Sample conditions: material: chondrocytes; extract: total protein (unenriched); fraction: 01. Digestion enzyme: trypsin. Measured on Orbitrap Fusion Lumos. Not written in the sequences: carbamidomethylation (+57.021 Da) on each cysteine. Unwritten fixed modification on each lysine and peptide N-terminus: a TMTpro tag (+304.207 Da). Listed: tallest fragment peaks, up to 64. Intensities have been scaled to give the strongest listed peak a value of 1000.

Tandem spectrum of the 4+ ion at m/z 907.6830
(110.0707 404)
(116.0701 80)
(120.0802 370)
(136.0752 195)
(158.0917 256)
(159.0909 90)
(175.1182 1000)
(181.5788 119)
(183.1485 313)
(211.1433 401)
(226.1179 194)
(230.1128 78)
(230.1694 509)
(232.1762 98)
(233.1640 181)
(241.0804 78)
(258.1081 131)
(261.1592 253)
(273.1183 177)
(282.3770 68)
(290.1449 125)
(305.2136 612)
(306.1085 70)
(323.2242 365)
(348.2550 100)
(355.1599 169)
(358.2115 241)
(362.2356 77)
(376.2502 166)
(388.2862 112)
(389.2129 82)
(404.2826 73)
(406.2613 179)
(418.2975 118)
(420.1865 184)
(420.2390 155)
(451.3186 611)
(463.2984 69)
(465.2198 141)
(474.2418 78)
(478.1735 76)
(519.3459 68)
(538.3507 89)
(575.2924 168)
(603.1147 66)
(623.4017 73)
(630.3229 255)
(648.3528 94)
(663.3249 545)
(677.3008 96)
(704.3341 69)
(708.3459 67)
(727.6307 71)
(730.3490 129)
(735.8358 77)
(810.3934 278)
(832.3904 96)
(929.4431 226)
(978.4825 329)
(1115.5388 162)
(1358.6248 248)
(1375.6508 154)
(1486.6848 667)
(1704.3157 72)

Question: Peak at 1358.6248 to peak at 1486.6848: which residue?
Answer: With a residue mass of 128.0586, glutamine (Q) matches the gap of 128.0600.

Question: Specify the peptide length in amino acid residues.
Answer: Residue count: 28.

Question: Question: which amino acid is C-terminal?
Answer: Arginine (R).

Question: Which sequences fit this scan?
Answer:
1. DQDFPAHENQPLLLTSGCQENPQEWVDR | near certain

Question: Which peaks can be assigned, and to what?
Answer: 110.0707 immonium H; 120.0802 immonium F; 158.0917 y(1)-NH3; 159.0909 immonium W; 175.1182 y(1); 183.1485 int(PL-CO); 211.1433 int(PL); 226.1179 int(QP); 230.1128 int(QE-CO); 258.1081 int(QE); 273.1183 y(2)-NH3; 290.1449 y(2); 305.2136 cleaved tag; 355.1599 int(PQE); 389.2129 y(3); 420.2390 b(1); 575.2924 y(4); 663.3249 b(3); 677.3008 int(PAHENQ); 704.3341 y(5); 810.3934 b(4); 832.3904 y(6); 929.4431 y(7); 978.4825 b(6); 1115.5388 b(7); 1358.6248 b(9); 1486.6848 b(10)

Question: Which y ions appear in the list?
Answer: y1, y2, y3, y4, y5, y6 and y7.

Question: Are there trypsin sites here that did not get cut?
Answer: None were missed.